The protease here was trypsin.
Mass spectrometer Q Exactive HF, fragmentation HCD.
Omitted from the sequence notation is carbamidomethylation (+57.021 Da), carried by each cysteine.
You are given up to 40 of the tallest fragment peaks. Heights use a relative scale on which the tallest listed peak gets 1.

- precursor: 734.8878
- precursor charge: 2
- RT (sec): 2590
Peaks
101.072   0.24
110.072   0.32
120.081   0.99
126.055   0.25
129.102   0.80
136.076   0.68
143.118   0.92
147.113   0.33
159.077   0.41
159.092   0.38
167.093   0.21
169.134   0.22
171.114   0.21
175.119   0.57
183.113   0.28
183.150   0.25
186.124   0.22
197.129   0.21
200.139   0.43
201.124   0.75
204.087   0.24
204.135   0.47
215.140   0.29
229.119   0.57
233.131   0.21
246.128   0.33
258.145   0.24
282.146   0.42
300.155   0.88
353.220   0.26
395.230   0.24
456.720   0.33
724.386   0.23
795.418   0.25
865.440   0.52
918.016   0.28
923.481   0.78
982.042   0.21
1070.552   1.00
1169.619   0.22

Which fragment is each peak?
147.113 -> y1 +K, 395.230 -> y3 +FT, 724.386 -> y6 +SEL, 795.418 -> y7 +A, 923.481 -> y9 +GA, 1070.552 -> y10 +F, 1169.619 -> y11 +V, 229.119 -> b2 +EV, 300.155 -> b3 +A, 129.102 -> y1-H2O, 282.146 -> b3-H2O, 201.124 -> a2, 143.118 -> internal VA-CO, 159.077 -> internal AS, 171.114 -> internal VA, 120.081 -> F immonium

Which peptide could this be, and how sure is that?
1. EVAVFGAASELFTK (prob. 0.99)

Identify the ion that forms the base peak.
At m/z 1070.552: y10, corresponding to the last 10 residues (FGAASELFTK), charge 1+.

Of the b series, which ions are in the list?
b2 and b3.

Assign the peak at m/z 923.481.
Peak at m/z 923.481, assigned y9: the last 9 residues (GAASELFTK), charge 1+.

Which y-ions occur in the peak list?
y1, y3, y6, y7, y9, y10 and y11.